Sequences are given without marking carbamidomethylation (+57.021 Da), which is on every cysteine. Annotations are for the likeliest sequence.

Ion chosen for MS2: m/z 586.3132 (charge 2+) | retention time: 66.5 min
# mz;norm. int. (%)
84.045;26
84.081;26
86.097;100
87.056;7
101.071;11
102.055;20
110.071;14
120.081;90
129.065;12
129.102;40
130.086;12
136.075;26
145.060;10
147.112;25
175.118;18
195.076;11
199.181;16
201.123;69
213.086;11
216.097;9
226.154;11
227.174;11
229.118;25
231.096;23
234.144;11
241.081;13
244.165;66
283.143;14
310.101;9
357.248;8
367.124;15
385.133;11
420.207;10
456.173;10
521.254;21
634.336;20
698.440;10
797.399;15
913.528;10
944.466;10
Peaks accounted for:
  147.112 y1
  244.165 y2
  357.248 y3
  698.440 y6
  913.528 y9
  129.102 y1-H2O
  130.086 y1-NH3
  226.154 y2-H2O
  241.081 b2-H2O
  385.133 b4-H2O
  456.173 b5-H2O
  102.055 a1
  231.096 a2
  216.097 internal-SGA
  84.045 imm. E-H2O
  84.081 imm. K-NH3
  86.097 imm. L/I
Putative peptide: EESGALDLLPK
Match confidence: 99%
Theoretical neutral mass: 1170.6132 Da
Precursor mass error: -1.2 ppm
Backbone bonds with an ion: 5 of 10
Source protein: Small ribosomal subunit protein uS2c (rps2, G9FIC8)
Protein positions: 121-131
Precursor neutral mass: 1170.612 Da
Residues whose order the peaks leave open: S3-A5, L6-L8
Further peaks fit a co-eluting peptide: DIFYITGESK (2+), giving b2 229.118, y2 234.144, y4 420.207, y5 521.254, y6 634.336, y7 797.399, y8 944.466

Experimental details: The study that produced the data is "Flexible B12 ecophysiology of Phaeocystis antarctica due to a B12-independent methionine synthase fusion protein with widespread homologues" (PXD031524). Sample source (organism): Phaeocystis antarctica. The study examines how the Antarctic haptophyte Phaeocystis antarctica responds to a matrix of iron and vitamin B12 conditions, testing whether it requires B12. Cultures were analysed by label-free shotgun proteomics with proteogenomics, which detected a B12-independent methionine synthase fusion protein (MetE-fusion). Enzyme: trypsin. MS instrument: Q Exactive.